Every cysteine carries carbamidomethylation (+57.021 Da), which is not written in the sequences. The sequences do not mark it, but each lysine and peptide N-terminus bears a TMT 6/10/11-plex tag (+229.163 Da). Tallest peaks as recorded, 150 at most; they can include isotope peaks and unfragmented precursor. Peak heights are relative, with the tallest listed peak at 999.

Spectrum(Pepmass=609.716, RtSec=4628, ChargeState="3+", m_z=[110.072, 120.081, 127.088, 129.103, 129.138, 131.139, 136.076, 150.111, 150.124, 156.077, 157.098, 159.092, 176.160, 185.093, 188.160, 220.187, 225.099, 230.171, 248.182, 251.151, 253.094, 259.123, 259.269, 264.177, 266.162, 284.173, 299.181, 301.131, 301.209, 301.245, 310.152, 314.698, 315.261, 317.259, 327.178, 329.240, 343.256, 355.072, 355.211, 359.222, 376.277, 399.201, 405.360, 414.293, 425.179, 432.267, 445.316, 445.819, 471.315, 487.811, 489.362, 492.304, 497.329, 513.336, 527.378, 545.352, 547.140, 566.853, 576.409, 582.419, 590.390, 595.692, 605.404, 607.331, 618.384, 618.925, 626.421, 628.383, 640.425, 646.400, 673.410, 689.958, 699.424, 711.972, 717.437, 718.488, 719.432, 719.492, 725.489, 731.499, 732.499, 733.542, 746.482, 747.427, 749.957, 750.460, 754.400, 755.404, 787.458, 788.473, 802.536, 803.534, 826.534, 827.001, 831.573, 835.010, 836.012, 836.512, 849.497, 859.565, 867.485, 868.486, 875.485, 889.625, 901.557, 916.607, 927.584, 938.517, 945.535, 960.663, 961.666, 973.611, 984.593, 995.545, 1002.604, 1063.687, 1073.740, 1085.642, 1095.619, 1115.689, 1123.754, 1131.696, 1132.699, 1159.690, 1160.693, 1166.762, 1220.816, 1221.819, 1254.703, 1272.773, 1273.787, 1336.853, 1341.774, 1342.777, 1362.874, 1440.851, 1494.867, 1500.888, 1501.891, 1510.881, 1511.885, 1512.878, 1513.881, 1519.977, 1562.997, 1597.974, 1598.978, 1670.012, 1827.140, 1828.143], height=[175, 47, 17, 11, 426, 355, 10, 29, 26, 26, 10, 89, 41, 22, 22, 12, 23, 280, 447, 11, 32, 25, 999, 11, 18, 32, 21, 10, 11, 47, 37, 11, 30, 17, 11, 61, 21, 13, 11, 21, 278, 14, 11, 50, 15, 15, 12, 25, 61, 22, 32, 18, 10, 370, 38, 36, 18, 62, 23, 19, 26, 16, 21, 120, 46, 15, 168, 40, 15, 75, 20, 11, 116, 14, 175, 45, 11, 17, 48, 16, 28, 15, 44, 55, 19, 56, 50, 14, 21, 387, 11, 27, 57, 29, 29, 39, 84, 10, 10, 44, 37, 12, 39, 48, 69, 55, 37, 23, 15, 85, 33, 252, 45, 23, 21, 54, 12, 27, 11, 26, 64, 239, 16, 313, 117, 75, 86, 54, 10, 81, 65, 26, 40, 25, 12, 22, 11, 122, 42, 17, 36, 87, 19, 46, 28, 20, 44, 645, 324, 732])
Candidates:
1. VYDFLAGVKK, good
Modifications: only the fixed ones; Share of listed intensity explained: 24%; Cleavages seen: 9 of 9; Protein match: Aerobic glycerol-3-phosphate dehydrogenase (glpD, P18158); Species: Bacillus subtilis; Precursor neutral mass: 1826.126 Da
Fragment annotation: 120.081 = Imm-F; 129.138 = tag reporter; 131.139 = tag reporter; 136.076 = Imm-Y; 230.171 = whole tag; 301.245 = a1; 329.240 = b1; 376.277 = y1; 445.316 = y4^2; 492.304 = b2; 607.331 = b3; 717.437 = b9-18^2; 733.542 = y2; 749.957 = y9^2; 754.400 = b4; 755.404 = b4 iso1; 867.485 = b5; 868.486 = b5 iso1; 889.625 = y4; 938.517 = b6; 960.663 = y5; 961.666 = y5 iso1; 995.545 = b7; 1073.740 = y6; 1220.816 = y7; 1221.819 = y7 iso1; 1827.140 = prec
Likely co-fragmented peptide: TTLTAAITTVLHK/3 at m/z 610.05, with 432.267 = b2; 513.336 = y2; 545.352 = b3; 626.421 = y3; 646.400 = b4; 725.489 = y4; 788.473 = b6; 826.534 = y5; 901.557 = b7; 927.584 = y6; 1002.604 = b8

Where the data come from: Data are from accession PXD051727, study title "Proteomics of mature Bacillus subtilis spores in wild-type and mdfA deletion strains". Source organism: Bacillus subtilis PY79. The protease used was trypsin. The peptides were measured on Orbitrap Fusion.